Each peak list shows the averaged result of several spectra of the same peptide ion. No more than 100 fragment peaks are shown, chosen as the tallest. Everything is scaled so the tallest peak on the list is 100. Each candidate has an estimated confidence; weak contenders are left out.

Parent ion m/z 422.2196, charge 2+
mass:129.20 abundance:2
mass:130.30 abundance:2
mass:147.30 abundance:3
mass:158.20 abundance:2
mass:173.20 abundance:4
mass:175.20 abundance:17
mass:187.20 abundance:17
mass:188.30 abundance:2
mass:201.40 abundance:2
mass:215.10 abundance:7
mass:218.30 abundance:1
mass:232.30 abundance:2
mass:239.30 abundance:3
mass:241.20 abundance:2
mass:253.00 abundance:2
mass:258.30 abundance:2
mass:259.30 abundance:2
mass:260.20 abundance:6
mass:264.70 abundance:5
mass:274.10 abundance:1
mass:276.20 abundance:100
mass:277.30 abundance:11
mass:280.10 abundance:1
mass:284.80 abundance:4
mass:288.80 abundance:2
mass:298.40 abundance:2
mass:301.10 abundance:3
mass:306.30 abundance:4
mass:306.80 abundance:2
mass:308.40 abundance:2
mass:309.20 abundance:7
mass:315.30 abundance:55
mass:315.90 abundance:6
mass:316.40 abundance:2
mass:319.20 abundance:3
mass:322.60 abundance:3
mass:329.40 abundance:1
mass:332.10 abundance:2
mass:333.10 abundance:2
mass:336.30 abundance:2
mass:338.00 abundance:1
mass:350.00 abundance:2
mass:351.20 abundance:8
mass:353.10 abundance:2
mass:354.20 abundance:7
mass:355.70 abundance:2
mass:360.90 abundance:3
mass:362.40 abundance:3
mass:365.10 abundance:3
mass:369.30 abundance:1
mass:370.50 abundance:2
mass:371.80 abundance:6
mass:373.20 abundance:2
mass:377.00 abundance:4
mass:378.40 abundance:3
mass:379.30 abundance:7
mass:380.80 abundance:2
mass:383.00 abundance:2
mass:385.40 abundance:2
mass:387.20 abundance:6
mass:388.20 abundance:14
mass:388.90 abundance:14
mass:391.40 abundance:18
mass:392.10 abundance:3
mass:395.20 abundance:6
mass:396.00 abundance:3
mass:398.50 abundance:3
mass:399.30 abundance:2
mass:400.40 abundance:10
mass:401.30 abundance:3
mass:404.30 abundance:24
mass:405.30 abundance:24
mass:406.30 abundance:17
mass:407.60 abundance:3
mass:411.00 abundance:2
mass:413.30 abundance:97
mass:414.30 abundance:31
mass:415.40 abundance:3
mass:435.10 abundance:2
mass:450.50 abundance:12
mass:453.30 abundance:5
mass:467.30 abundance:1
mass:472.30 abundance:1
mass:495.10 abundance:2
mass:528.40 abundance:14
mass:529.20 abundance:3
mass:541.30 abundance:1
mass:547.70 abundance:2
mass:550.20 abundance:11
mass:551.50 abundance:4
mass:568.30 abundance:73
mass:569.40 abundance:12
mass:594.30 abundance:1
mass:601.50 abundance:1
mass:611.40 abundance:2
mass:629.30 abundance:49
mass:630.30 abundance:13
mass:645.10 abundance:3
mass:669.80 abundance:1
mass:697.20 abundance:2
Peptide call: TLTHDTR (prob. 0.99)
Bond coverage: 5 of 6
Taxon: Escherichia coli
Order taken from the database: T1-L2
Matched peaks:
175.20,y1
276.20,y2
391.40,y3
528.40,y4
629.30,y5
315.30,y5++
215.10,b2
453.30,b4
568.30,b5
373.20,y3-H2O
550.20,b5-H2O
187.20,a2
413.30,precursor-H2O++
569.40,b5 M+1
630.30,y5 M+1

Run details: The sample was prepared from Escherichia coli. The method of fragmentation was CID. MS2 resolution: low (0.5 m/z tolerance).